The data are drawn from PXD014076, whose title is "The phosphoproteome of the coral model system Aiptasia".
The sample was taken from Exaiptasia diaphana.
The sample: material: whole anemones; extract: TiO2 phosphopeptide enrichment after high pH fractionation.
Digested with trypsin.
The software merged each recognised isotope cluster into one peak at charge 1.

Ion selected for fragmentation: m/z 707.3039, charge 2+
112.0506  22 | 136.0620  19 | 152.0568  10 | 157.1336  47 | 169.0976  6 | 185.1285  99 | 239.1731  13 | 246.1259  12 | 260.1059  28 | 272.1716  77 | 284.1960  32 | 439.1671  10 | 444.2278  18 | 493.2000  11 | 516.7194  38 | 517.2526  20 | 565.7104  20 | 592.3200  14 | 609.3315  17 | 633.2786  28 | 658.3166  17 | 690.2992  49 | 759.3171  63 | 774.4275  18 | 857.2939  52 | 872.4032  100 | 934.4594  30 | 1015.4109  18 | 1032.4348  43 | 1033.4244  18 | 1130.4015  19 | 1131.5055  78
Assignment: ALVC(+57.02)LS(+79.97)GPPS(+79.97)PR
Assignment confidence: 99%
Modified residues: carbamidomethylation on C4, phosphorylation on S6 and phosphorylation on S10; Protein: Histone-lysine N-methyltransferase 2C-like (A0A913YQN7); Protein positions: 945-956; Protein's organism: Exaiptasia diaphana; Measured neutral mass: 1412.593 Da; Order not fixed by the main ion series: A1-L2, P11-R12
Peak annotations:
157.13 → a2
185.13 → b2
260.11 → VC(+57.02) internal
272.17 → y2
284.20 → b3
439.17 → y3
444.23 → b4
516.72 → y9-98^2
565.71 → y9^2
592.32 → y6-98
633.28 → y5
658.32 → parent-98^2
690.30 → y6
759.32 → y7-98
857.29 → y7
872.40 → y8-98
1032.43 → y9-98
1130.40 → y9
1131.51 → y10-98